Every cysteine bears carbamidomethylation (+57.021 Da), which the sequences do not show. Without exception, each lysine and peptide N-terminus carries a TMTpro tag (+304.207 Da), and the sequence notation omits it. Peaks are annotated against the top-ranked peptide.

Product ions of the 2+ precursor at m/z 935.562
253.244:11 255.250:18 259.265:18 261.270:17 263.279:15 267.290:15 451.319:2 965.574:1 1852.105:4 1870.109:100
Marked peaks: {"y1 +K": 451.319, "y6": 965.574, "prec": 1870.109}
ID: LTVSSLQESGLK
Confidence in the match: tentative, 60%
Runners-up: other [tentative, 40%]

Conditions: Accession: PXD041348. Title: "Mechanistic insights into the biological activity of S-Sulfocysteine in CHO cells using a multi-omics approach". Taxonomy: Cricetulus griseus. Sample conditions: run type: fraction series; strain: CHO-K1 GS; material: cells; extract: tryptic peptides, high pH reversed-phase fraction; fraction: fraction 3. Digestion of the proteins employed trypsin. Which instrument? timsTOF Pro.